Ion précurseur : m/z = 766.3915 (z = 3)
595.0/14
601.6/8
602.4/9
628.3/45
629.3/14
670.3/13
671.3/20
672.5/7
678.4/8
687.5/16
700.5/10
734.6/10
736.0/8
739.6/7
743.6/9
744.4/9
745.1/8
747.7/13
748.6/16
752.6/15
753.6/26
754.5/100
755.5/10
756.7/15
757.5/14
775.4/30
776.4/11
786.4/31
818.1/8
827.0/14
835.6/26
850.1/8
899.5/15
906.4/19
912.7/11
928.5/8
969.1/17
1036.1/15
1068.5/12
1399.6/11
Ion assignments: 602.4: b12++ | 628.3: y6 | 629.3: y6 13C | 687.5: b14-H2O++ | 754.5: y15++ | 775.4: y7 | 776.4: y7 13C | 835.6: b16++ | 906.4: y8 | 912.7: b18++ | 969.1: b19++
Ranked matches:
- KDLYGNVVLSGGSTMFPGIADR - 90%
Modifications: none
Elemental formula: C101H161N27O32S
Calculated mass: 2296.1522 Da
Precursor mass error: +0.2 ppm
Explained intensity: 45%
Backbone bonds with an ion: 7 of 21
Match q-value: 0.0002
Measured neutral mass: 2296.153 Da
Residues the ladder does not order: K1-V7, V8-G12, S13-T14, P17-G18, A20-R22

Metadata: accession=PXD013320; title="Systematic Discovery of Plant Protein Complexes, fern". Organism: Ceratopteris richardii. Experimental condition: run type: fraction series; material: frond extract; extract: native extract, size exclusion chromatography. Proteins were cut into peptides with trypsin. Source instrument: Orbitrap Fusion. Fragment m/z values are accurate only to about 0.5.